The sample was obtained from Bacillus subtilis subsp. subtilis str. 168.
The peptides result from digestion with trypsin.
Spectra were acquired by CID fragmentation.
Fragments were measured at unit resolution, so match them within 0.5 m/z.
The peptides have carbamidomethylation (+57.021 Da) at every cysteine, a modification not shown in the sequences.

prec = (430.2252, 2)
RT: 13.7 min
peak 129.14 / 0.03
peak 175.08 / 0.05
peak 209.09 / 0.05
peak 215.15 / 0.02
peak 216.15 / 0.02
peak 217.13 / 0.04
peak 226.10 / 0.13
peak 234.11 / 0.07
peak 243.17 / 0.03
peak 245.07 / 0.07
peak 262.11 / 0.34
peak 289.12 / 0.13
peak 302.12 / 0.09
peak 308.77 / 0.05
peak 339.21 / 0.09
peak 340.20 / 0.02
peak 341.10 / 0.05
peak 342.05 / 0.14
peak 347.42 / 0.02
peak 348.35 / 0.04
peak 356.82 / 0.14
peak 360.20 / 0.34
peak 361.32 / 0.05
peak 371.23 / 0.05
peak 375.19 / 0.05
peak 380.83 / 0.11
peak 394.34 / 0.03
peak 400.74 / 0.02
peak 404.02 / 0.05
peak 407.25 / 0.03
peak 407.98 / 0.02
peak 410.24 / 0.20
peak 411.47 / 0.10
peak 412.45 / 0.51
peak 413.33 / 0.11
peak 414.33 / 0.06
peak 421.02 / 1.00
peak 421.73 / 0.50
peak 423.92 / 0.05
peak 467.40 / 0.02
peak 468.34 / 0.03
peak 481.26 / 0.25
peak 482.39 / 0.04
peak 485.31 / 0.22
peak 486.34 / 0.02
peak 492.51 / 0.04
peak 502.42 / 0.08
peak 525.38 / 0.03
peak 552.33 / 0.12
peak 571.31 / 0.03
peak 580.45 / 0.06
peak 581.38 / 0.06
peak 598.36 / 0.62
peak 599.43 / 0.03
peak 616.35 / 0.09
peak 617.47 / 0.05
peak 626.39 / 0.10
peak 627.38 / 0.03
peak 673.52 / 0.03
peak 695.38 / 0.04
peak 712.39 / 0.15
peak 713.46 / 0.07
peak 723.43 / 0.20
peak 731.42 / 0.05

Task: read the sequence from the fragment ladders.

Neutral precursor mass: 858.436 Da, from m/z 430.2252 at charge 2+.

y series, C-terminal residue first, counted from water plus a proton (19.018):
y ion 371.23: +352.21 = an unresolved gap
y ion 485.31: +114.08 = N
y ion 598.36: +113.05 = L/I
y ion 712.39: +114.03 = N
Last y ion to whole peptide (MH+): 147.05 = F

b ions: N-terminus first, starting mass one proton (1.007):
b2 262.11: +261.10 = a mass that would fit C(+57.02) + T, or F + N, or M(+15.99) + N
b3 375.19: +113.08 = L/I
b5 626.39: +251.20 = a mass that would fit H + N
Between the last b ion and the whole peptide (MH+ - H2O): 215.04 = a mass that would fit K/Q + S, or N + T

From b 626.39, y 371.23 and the neutral mass: 137.17 = H

The steps fix FNLNH<215.04>, where a mass stands for residues that they leave open. Mass does not tell L from I, so L stands for either.

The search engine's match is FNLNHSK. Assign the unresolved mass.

Gap 215.04 -> SK (215.127)
Peptide mass: 858.435 Da (calculated).

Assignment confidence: firm
Fragment ions:
129.14,y1-H2O+
217.13,y2-NH3+
245.07,b2-NH3+
262.11,b2+
356.82,y6++
371.23,y3+
375.19,b3+
421.02,prec-H2O++
485.31,y4+
486.34,y4+ isotope
581.38,y5-NH3+
598.36,y5+
599.43,y5+ isotope
626.39,b5+
627.38,b5+ isotope
712.39,y6+